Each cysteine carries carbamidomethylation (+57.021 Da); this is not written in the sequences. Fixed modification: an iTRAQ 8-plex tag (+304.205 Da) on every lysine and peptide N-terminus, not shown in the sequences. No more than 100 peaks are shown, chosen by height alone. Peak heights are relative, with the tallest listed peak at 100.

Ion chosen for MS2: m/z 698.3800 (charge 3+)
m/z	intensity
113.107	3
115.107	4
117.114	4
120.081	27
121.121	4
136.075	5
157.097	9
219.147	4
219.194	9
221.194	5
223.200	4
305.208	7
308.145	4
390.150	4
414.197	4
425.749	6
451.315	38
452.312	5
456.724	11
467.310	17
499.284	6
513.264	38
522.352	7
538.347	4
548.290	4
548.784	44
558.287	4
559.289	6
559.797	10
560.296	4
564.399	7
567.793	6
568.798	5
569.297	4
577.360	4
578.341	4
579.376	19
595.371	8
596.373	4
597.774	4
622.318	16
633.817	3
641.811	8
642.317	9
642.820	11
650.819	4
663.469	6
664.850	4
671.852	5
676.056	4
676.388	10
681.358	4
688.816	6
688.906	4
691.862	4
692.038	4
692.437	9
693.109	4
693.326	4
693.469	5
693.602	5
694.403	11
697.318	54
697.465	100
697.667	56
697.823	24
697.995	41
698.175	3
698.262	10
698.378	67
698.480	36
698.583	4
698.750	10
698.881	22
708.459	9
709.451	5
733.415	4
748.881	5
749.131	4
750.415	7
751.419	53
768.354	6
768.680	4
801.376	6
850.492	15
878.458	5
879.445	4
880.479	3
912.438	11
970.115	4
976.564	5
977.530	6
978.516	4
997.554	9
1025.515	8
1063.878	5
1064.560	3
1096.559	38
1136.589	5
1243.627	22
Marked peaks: 451.315: y1, 522.352: y2, 579.376: y3, 694.403: y4, 751.419: y5, 850.492: y6, 425.749: y6^2, 997.554: y7, 499.284: y7^2, 912.438: b5, 1025.515: b6, 1096.559: b7, 1243.627: b8, 676.388: y4-18, 733.415: y5-18, 698.378: parent^3, 136.075: imm(Y), 113.107: tag reporter, 115.107: tag reporter, 117.114: tag reporter, 121.121: tag reporter
Interpretation: PYM[+15.9949]AELAFVGDGAK 0.95
Calculated monoisotopic mass: 2092.1124 Da
Precursor mass error: +2.7 ppm
Matched intensity: 29%
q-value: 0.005
Source protein: assimilatory sulfite reductase (ferredoxin) (PHATRDRAFT_24374, B7FRM6)
Protein positions: 544-557
Organism: Phaeodactylum tricornutum

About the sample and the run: Material from Phaeodactylum tricornutum was analysed. The sample: material: cells. Protease for the digest: trypsin. Which instrument? LTQ Orbitrap Velos.